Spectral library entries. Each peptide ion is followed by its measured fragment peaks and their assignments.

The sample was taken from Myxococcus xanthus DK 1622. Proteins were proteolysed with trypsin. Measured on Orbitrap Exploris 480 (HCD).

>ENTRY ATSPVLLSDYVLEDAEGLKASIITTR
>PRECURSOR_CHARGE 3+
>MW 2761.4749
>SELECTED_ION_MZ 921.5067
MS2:
266.150(8) <int(SPV-H2O)>;284.161(10) <int(SPV)>;
310.212(21) <int(PVL)>;325.187(8);
360.226(7);372.190(5);
379.234(6);390.203(22);
394.173(12);397.243(12) <int(SPVL)>;
412.184(5);423.294(6) <int(PVLL)>;
456.251(5) <b5>;465.209(13);
471.263(8);483.218(8);
487.229(6);489.271(26);
490.288(7);510.332(8) <int(PVLLS)>;
517.258(15);533.282(27);
540.249(13);551.319(8) <b6-H2O>;
569.329(9) <b6>;574.363(7);
602.353(6);620.333(20);
677.371(5);703.314(6);
752.903(6);761.449(9) <y7>;
799.970(27);800.462(15);
808.944(14) <y15++>;810.437(6);
835.128(47) <y23+++>;850.406(11);
858.137(18);858.795(6);
864.141(9) <y24+++>;889.555(7) <y8>;
940.010(18) <y17++>;997.537(25) <y18++>;
1020.505(14);1041.044(100) <y19++>;
1059.648(12) <y10>;1097.589(78) <y20++>;
1119.586(11);1154.129(58) <y21++>;
1161.657(7);1188.692(9) <y11>;
1203.657(15) <y22++>;1239.652(100);
1241.634(18);1252.195(21) <y23++>;
1274.756(7);1296.210(12);
1352.740(17);1369.825(6);
1374.778(7) <y13>;1504.801(6);
1617.891(8);1635.851(5)
Conf.: 0.90

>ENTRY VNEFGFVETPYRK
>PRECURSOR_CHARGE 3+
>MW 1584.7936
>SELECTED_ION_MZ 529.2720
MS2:
256.166(65);274.175(9);
275.173(7);282.172(13) <y4++>;
285.157(25);288.202(39);
299.208(18);304.166(8) <int(GFV)>;
326.135(12) <b3-NH3>;327.203(58);
332.693(7) <y5++>;334.140(6) <int(EFG)>;
343.160(11) <b3>;345.213(13);
352.166(11) <int(FGF)>;353.216(12);
370.247(21);391.161(10) <int(NEF)>;
398.240(45);415.742(8);
416.750(92);427.199(7);
428.730(12);437.738(13);
445.203(13);446.749(14) <y7++>;
452.270(8);463.200(7);
502.300(7);518.288(6);
520.283(12) <y8++>;520.792(11);
548.794(40) <y9++>;551.321(7);
563.331(66) <y4>;617.326(9);
620.340(8);622.342(56);
622.826(23);664.378(49) <y5>;
670.321(9);677.843(12) <y11-H2O++>;
686.846(17) <y11++>;698.385(9);
704.354(25);735.438(10);
735.858(12);743.869(24) <y12++>;
744.353(21);761.379(100);
775.405(10) <y6-H2O>;793.421(78) <y6>;
811.466(14);829.476(19);
832.493(49);874.463(70);
892.489(41) <y7>;903.535(7);
910.538(7);911.534(7);
960.551(26);1039.567(11) <y8>;
1096.582(32) <y9>;1243.649(12) <y10>
Conf.: 0.99